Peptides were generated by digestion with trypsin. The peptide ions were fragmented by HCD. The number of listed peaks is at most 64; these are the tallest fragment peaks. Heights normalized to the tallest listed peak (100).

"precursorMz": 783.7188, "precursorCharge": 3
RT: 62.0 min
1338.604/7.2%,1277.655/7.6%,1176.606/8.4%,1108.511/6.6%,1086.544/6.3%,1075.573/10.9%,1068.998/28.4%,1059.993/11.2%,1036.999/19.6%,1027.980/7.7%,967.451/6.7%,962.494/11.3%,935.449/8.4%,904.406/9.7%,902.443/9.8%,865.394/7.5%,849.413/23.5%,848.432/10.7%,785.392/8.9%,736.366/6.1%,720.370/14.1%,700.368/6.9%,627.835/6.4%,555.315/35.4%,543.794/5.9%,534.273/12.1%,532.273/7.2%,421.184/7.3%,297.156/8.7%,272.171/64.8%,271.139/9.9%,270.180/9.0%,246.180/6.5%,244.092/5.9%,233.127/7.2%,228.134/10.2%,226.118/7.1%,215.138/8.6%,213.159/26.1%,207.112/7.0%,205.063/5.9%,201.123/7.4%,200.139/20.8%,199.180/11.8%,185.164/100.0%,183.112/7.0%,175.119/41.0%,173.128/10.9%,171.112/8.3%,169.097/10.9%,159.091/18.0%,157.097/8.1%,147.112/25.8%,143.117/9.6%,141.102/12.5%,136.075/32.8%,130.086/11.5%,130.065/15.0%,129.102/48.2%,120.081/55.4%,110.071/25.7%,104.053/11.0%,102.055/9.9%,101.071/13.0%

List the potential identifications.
{"LVGM[Oxidation]ENTSSHTTLIESVLMDR": "99%"}

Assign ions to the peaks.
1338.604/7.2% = n/a,1277.655/7.6% = y11,1176.606/8.4% = n/a,1108.511/6.6% = n/a,1086.544/6.3% = n/a,1075.573/10.9% = y9,1068.998/28.4% = y19++,1059.993/11.2% = y19-H2O++,1036.999/19.6% = y19-CH4SO++,1027.980/7.7% = n/a,967.451/6.7% = n/a,962.494/11.3% = y8,935.449/8.4% = n/a,904.406/9.7% = n/a,902.443/9.8% = y16++,865.394/7.5% = n/a,849.413/23.5% = y7,848.432/10.7% = n/a,785.392/8.9% = n/a,736.366/6.1% = n/a,720.370/14.1% = y6,700.368/6.9% = n/a,627.835/6.4% = n/a,555.315/35.4% = n/a,543.794/5.9% = n/a,534.273/12.1% = y4,532.273/7.2% = n/a,421.184/7.3% = y3,297.156/8.7% = n/a,272.171/64.8% = n/a,271.139/9.9% = n/a,270.180/9.0% = b3,246.180/6.5% = n/a,244.092/5.9% = n/a,233.127/7.2% = n/a,228.134/10.2% = n/a,226.118/7.1% = n/a,215.138/8.6% = n/a,213.159/26.1% = b2,207.112/7.0% = n/a,205.063/5.9% = n/a,201.123/7.4% = n/a,200.139/20.8% = n/a,199.180/11.8% = n/a,185.164/100.0% = a2,183.112/7.0% = n/a,175.119/41.0% = y1,173.128/10.9% = n/a,171.112/8.3% = n/a,169.097/10.9% = n/a,159.091/18.0% = n/a,157.097/8.1% = n/a,147.112/25.8% = n/a,143.117/9.6% = n/a,141.102/12.5% = n/a,136.075/32.8% = n/a,130.086/11.5% = n/a,130.065/15.0% = n/a,129.102/48.2% = n/a,120.081/55.4% = n/a,110.071/25.7% = H immonium,104.053/11.0% = M immonium,102.055/9.9% = E immonium,101.071/13.0% = n/a

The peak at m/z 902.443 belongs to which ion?
Ion y16++ is the peak at m/z 902.443: the last 16 residues (NTSSHTTLIESVLMDR), charge 2+.

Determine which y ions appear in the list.
y1, y3, y4, y6, y7, y8, y9, y11, y16 and y19.